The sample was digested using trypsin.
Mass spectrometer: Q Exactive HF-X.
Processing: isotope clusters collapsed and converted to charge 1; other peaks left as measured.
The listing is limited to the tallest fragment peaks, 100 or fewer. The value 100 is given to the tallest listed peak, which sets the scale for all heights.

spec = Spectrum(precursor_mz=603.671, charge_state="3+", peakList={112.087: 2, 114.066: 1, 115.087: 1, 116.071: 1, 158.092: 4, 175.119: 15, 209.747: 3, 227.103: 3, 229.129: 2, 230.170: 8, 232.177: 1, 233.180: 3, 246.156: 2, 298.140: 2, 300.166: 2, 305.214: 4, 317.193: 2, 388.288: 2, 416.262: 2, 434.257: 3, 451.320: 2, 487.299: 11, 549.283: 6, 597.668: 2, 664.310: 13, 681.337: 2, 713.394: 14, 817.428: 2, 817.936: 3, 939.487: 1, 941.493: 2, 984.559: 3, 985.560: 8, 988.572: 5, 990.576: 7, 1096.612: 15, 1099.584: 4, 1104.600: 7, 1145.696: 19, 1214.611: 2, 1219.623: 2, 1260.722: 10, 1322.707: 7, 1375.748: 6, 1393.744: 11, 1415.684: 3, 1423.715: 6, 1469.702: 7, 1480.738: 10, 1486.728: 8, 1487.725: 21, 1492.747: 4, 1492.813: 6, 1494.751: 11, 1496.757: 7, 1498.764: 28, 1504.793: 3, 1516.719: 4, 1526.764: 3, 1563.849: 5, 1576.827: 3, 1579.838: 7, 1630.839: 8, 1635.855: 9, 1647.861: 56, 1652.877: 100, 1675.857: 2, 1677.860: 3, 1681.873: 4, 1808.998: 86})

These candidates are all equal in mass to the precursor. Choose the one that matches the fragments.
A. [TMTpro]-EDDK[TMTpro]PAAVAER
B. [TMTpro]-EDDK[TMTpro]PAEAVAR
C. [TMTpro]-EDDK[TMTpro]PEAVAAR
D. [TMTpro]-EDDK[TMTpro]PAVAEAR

[TMTpro]-EDDK[TMTpro]PEAVAAR, candidate C. Match counts for b and y ions: 10 for A, 14 for B, 17 for C and 12 for D.

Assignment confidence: 99%
Peaks accounted for: 112.087 [imm. R-NH3] | 158.092 [y1-NH3] | 175.119 [y1] | 229.129 [y2-NH3] | 246.156 [y2] | 298.140 [internal-PEA] | 300.166 [y3-NH3] | 305.214 [whole tag] | 317.193 [y3] | 416.262 [y4] | 434.257 [b1] | 487.299 [y5] | 549.283 [b2] | 597.668 [p-H2O(3+)] | 664.310 [b3] | 713.394 [y7] | 1096.612 [b4] | 1145.696 [y8] | 1260.722 [y9] | 1322.707 [b6] | 1375.748 [y10] | 1393.744 [b7] | 1492.813 [b8] | 1563.849 [b9] | 1808.998 [p]